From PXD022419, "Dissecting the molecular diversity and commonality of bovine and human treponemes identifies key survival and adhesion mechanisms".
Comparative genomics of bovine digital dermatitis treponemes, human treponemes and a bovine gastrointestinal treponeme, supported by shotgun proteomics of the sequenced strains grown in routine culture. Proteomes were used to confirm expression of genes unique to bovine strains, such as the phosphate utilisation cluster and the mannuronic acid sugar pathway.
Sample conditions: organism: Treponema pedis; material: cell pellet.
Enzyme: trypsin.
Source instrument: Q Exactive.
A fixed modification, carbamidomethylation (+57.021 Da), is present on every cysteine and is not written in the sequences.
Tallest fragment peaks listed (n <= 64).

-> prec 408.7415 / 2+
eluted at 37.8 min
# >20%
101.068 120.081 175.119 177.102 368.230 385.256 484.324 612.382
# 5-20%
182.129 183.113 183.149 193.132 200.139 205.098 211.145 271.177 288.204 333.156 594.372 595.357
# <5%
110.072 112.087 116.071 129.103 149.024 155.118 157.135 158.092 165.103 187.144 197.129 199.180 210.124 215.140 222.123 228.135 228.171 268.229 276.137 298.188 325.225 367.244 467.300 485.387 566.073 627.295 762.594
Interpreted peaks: 175.119 is y(1); 288.204 is y(2); 385.256 is y(3); 484.324 is y(4); 612.382 is y(5); 205.098 is b(2); 333.156 is b(3); 158.092 is y(1)-NH3; 271.177 is y(2)-NH3; 367.244 is y(3)-H2O; 368.230 is y(3)-NH3; 467.300 is y(4)-NH3; 595.357 is y(5)-NH3; 177.102 is a(2); 183.149 is int(PL-CO); 197.129 is int(VP); 200.139 is int(QV-CO); 211.145 is int(PL); 228.135 is int(QV); 276.137 is int(FQ); 112.087 is Imm-R-NH3; 120.081 is Imm-F
Putative IDs: {"GFQVPLR": 0.99}
Mods: none
Formula: C38H61N11O9
Calculated mass: 815.4654 Da
Precursor mass error: +3.8 ppm
Backbone bonds with an ion: 5 of 6
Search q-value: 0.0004
Source protein: Uncharacterized protein (TPE_2369, S6A1Q5)
Order taken from the database: G1-F2